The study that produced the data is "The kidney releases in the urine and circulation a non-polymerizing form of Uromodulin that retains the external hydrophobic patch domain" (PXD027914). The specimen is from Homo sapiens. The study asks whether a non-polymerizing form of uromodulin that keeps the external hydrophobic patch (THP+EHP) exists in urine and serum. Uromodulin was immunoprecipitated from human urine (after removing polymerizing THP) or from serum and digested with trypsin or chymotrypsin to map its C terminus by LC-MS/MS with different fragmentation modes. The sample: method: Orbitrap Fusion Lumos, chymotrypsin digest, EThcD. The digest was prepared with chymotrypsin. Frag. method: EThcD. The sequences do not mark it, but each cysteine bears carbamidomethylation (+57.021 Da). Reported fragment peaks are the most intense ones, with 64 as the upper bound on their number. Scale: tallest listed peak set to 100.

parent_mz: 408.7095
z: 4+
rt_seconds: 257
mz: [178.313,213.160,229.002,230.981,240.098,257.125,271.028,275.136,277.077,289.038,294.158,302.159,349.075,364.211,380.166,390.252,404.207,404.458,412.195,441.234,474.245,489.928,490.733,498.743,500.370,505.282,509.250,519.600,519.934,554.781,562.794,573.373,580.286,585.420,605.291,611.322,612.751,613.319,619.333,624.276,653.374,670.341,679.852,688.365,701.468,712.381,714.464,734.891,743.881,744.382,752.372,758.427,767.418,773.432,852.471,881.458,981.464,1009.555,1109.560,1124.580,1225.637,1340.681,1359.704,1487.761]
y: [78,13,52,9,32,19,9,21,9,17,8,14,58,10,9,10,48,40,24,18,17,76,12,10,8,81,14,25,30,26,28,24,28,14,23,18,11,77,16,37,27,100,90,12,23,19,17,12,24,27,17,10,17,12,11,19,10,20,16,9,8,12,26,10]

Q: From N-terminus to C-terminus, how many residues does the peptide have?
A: Number of residues: 13.

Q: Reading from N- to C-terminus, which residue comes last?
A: That is tyrosine (Y).

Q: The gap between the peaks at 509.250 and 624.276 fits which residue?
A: Difference 115.026, in line with aspartate (D) (residue mass 115.027).

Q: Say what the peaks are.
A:
  498.74 y8^2
  1124.58 y9 +K
  562.79 y9^2
  619.33 y10^2 +I
  294.16 z2 +KY
  509.25 z4 +TN
  624.28 z5 +D
  752.37 z6 +K
  490.73 z8^2 +NN
  554.78 z9^2 +K
  611.32 z10^2 +I
  679.85 z11^2 +H
  743.88 z12^2 +Q
  275.14 c2 +EQ
  412.20 c3 +H
  653.37 c5 +IK
  767.42 c6 +N
  881.46 c7 +N
  441.23 c7^2
  1009.56 c8 +K
  505.28 c8^2
  1225.64 c10 +DT
  613.32 c10^2
  670.34 c11^2 +N
  489.93 c12^3 +K
  981.46 z8+H
  1109.56 z9+H
  1359.70 z11+H
  1487.76 z12+H
  240.10 b2-H2O
  404.21 p-H2O^4
  404.46 p-H2O^4 13C
  744.38 z12^2 13C

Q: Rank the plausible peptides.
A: EQHIKNNKDTNKY
Confidence in the match: very high
Other candidates: none

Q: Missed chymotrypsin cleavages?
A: No, none.

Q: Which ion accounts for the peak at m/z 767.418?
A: m/z 767.418 corresponds to c6, i.e. the first 6 residues (EQHIKN), charge 1+.

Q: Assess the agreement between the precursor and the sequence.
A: The error is +1.6 ppm, given a calculated m/z of 408.7089.